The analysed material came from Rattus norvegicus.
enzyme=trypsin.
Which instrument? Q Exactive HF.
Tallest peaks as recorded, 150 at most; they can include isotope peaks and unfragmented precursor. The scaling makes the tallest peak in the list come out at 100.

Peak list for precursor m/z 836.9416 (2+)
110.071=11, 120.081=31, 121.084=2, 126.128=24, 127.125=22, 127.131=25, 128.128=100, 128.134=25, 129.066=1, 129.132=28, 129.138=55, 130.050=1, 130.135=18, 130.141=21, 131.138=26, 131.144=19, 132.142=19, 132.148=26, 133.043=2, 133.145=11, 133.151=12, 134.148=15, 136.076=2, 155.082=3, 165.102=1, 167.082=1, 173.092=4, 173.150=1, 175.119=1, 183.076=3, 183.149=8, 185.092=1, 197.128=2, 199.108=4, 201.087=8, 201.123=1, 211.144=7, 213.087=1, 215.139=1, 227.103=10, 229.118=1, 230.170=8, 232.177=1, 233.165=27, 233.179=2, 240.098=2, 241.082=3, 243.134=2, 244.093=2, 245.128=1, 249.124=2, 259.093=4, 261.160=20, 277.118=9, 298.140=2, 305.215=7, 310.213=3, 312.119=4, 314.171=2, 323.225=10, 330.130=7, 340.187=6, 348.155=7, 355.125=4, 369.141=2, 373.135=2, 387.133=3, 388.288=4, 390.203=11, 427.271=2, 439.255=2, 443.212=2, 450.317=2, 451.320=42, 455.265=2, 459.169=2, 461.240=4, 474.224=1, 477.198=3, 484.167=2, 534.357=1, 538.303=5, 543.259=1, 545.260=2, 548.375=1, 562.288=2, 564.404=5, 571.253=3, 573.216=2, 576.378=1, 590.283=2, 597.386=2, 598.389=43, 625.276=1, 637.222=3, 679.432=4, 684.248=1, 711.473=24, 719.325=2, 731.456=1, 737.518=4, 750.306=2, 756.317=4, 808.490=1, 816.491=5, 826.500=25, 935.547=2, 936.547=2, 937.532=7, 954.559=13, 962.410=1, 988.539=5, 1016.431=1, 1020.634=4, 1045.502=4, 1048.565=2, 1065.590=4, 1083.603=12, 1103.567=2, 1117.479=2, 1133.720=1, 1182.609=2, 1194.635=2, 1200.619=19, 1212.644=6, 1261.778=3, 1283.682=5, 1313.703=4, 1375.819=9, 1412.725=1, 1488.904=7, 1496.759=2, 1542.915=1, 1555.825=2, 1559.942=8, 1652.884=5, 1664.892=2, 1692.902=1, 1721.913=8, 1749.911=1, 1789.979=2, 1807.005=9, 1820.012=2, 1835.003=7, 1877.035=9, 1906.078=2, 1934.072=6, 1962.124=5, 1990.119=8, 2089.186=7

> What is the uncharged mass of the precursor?
1671.869 Da, calculated as (m/z − 1.00728) × 2.

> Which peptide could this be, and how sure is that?
  LFEAEEQDLFK[+304.2071] 0.99

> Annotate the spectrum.
  451.320 y(1)
  598.389 y(2)
  711.473 y(3)
  826.500 y(4)
  954.559 y(5)
  1083.603 y(6)
  1212.644 y(7)
  1283.682 y(8)
  1412.725 y(9)
  261.160 b(2)
  390.203 b(3)
  461.240 b(4)
  590.283 b(5)
  719.325 b(6)
  962.410 b(8)
  808.490 y(4)-H2O
  936.547 y(5)-H2O
  937.532 y(5)-NH3
  1065.590 y(6)-H2O
  1194.635 y(7)-H2O
  233.165 a(2)
  562.288 a(5)
  173.092 internal-EA-CO
  183.076 internal-EA-H2O
  201.087 internal-EA
  201.123 internal-DL-CO
  229.118 internal-DL
  241.082 internal-EE-H2O
  244.093 internal-QD
  249.124 internal-FE-CO
  259.093 internal-EE
  277.118 internal-FE
  312.119 internal-EAE-H2O
  330.130 internal-EAE
  348.155 internal-FEA
  355.125 internal-EQD-H2O
  373.135 internal-EQD
  459.169 internal-EAEE
  477.198 internal-FEAE
  120.081 F immonium
  305.215 cleaved tag
  126.128 reporter
  127.125 reporter
  127.131 reporter
  128.128 reporter
  128.134 reporter
  129.132 reporter
  129.138 reporter
  130.135 reporter
  130.141 reporter
  131.138 reporter
  131.144 reporter
  132.142 reporter
  132.148 reporter
  133.145 reporter
  133.151 reporter
  134.148 reporter
  121.084 F immonium 13C

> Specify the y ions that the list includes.
y1, y2, y3, y4, y5, y6, y7, y8 and y9.

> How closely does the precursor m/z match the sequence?
m/z (calc) = 836.9413; error = +0.4 ppm.